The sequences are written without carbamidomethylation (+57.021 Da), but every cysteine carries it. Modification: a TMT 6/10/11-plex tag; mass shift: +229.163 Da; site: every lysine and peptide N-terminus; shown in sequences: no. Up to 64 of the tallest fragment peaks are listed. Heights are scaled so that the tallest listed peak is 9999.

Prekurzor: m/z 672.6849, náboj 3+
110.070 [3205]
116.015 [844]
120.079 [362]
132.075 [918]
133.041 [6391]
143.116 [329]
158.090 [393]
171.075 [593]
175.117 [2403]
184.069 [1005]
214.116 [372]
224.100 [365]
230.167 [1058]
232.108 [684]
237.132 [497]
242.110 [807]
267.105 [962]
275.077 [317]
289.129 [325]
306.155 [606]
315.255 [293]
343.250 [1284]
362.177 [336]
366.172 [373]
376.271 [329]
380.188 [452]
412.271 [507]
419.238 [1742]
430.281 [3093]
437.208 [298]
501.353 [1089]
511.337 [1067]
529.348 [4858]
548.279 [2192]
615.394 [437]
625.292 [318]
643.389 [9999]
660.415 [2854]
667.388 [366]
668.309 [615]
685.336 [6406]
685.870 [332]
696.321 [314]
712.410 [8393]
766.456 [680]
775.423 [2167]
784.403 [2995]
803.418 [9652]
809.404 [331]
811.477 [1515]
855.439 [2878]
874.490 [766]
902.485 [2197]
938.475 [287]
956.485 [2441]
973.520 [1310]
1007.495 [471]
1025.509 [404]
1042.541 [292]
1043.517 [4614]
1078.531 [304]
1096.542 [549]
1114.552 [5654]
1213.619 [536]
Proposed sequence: LSVNCVASTAVHELMR (0.99)
Molecular formula: C82[13C]4H147N24[15N]O26S2; Error: -8.2 ppm; Explained intensity: 80%; From protein: Nucleolar protein 58 (NEMVEDRAFT_v1g238448, A7RI45); Measured neutral mass: 2015.033 Da
Marked peaks:
mz,ion
110.070,immonium H
133.041,immonium C(cam)
158.090,y1-17
175.117,y1
214.116,internal-VN
230.167,whole tag
237.132,internal-VH
267.105,internal-HE
275.077,internal-NC
289.129,y2-17
306.155,y2
315.255,a1
343.250,b1
362.177,internal-HEL-18
366.172,internal-VHE
380.188,internal-HEL
412.271,b2-18
419.238,y3
430.281,b2
437.208,internal-AVHE
501.353,a3
511.337,b3-18
529.348,b3
548.279,y4
615.394,a4
643.389,b4
668.309,y5-17
685.336,y5
775.423,a5
784.403,y6
803.418,b5
855.439,y7
874.490,a6
902.485,b6
938.475,y8-18
956.485,y8
973.520,b7
1025.509,y9-18
1042.541,b8-18
1043.517,y9
1096.542,y10-18
1114.552,y10
1213.619,y11

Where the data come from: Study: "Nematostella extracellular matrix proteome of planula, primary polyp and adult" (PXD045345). The origin of the sample is Nematostella vectensis. Conditions of this sample: material: decellularized mesoglea (extracellular matrix). Digestion was done with trypsin. Acquired on Q Exactive.